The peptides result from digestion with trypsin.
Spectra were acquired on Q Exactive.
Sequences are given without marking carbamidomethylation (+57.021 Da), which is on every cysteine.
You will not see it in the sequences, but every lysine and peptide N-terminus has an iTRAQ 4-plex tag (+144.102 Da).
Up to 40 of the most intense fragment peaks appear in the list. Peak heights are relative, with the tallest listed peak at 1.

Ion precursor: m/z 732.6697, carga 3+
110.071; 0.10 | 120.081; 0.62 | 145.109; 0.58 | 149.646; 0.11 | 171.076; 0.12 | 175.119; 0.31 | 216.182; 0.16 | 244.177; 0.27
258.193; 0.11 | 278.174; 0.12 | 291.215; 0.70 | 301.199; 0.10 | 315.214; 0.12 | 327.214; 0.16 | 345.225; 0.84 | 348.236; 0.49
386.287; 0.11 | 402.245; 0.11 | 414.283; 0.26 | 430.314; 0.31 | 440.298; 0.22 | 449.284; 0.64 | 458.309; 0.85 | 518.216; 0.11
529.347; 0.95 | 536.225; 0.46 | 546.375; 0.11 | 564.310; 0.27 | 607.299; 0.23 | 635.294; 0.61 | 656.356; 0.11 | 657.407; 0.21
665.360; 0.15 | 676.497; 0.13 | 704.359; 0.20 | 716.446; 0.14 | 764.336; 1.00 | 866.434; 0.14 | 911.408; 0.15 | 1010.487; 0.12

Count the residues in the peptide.
Its length is 19 residues.

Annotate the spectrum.
764.336: b6; 291.215: y1; 449.284: y3; 120.081: imm F; 635.294: b5; 145.109: whole tag; 348.236: y2; 536.225: b4; 564.310: y4; 607.299: a5; 665.360: y5; 911.408: b7; 866.434: y7; 1010.487: y9; 518.216: b4-H2O

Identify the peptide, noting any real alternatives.
SCSGVEFSTSGSSNTDTGK, probability 99%

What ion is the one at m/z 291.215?
You are looking at y1 at m/z 291.215, which corresponds to the last residue (K), charge 1+.

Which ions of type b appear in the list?
b4, b5, b6 and b7.

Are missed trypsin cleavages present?
None were missed.